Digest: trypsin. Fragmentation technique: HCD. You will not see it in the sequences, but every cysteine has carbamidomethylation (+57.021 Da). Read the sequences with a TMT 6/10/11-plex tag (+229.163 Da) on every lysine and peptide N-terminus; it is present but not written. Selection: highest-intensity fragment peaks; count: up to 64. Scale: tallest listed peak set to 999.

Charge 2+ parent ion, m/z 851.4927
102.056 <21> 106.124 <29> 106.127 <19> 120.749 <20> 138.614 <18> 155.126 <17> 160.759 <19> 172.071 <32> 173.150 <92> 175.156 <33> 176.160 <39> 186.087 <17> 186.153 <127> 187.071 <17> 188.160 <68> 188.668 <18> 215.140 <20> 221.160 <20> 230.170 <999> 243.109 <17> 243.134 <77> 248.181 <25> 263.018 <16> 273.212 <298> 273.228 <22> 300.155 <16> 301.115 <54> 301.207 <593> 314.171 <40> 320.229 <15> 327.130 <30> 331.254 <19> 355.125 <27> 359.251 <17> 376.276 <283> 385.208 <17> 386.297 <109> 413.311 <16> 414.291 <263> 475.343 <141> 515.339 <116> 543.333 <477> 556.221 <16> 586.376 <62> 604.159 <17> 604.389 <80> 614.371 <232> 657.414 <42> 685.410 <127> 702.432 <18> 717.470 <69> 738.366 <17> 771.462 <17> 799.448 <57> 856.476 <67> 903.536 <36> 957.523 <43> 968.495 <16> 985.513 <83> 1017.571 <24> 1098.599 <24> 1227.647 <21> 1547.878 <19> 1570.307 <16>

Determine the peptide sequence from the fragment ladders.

Precursor (2+) at m/z 851.4927: neutral mass 1700.971 Da.

Stepping through the y ions from the C-terminus, beginning from water plus a proton (19.018):
y1 376.276: +357.258 = K(+229.16)
y2 475.343: +99.067 = V
y3 604.389: +129.046 = E
y4 717.470: +113.081 = L/I
y? 903.536: +186.066 = a gap consistent with W, or A + D, or E + G
y? 1017.571: +114.035 = N
Remainder from the last y ion to MH+: 684.41 = a gap of unknown composition

b ions, from the N-terminus, starting at a proton (1.007):
b1 301.207: +300.200 = A with the terminal +229.16
b2 414.291: +113.084 = L/I
b3 543.333: +129.042 = E
b4 614.371: +71.038 = A
b5 685.410: +71.039 = A
b6 799.448: +114.038 = N
b7 856.476: +57.028 = G
b8 985.513: +129.037 = E
b9 1098.599: +113.086 = L/I
b10 1227.647: +129.048 = E
Remainder from the last b ion to MH+ minus water: 456.32 = a gap consistent with K(+229.16) + V

Record: peptide ALEAANGELEVK, matched; mass 1700.971 Da, calculated. The ladders do not distinguish L from I.

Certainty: 99%
Fragment ions: 102.056 [imm. E], 172.071 [internal NG], 186.087 [internal AN], 187.071 [internal GE], 215.140 [internal LE-CO], 230.170 [cleaved tag], 243.109 [internal ANG], 243.134 [internal LE], 273.212 [a1], 300.155 [internal GEL], 301.115 [internal NGE], 301.207 [b1], 314.171 [internal LEA], 359.251 [y1-NH3], 376.276 [y1], 385.208 [internal LEAA], 386.297 [a2], 414.291 [b2], 475.343 [y2], 515.339 [a3], 543.333 [b3], 586.376 [y3-H2O], 604.389 [y3], 614.371 [b4], 657.414 [a5], 685.410 [b5], 717.470 [y4], 799.448 [b6], 856.476 [b7], 903.536 [y6], 957.523 [a8], 968.495 [b8-NH3], 985.513 [b8], 1017.571 [y7], 1098.599 [b9], 1227.647 [b10]